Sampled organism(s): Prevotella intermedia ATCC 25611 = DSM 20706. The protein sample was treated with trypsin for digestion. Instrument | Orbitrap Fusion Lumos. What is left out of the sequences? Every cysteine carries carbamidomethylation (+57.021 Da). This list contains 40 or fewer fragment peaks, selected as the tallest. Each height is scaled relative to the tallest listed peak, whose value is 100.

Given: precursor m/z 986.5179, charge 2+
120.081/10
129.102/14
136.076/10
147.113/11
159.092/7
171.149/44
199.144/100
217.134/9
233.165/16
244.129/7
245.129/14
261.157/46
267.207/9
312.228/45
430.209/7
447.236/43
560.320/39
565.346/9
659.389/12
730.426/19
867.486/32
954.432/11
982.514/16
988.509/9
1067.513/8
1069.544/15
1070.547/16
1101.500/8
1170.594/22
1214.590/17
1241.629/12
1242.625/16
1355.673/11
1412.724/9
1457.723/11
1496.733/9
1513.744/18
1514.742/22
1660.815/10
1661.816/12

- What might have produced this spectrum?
  VVLFGTNATSN(+0.98)HAVIWNK (confident)

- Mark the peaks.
  147.113: y1; 261.157: y2; 447.236: y3; 560.320: y4; 659.389: y5; 730.426: y6; 867.486: y7; 982.514: y8; 1069.544: y9; 1170.594: y10; 1241.629: y11; 1355.673: y12; 1513.744: y14; 1660.815: y15; 199.144: b2; 312.228: b3; 1242.625: b12; 1412.724: b14; 129.102: y1-H2O; 244.129: y2-NH3; 430.209: y3-NH3; 171.149: a2; 120.081: imm F; 159.092: imm W; 1070.547: y9 isotope; 1514.742: y14 isotope; 1661.816: y15 isotope

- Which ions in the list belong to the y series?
  y1, y2, y3, y4, y5, y6, y7, y8, y9, y10, y11, y12, y14 and y15.

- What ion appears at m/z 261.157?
  m/z 261.157 is y2: the last 2 residues (NK), charge 1+.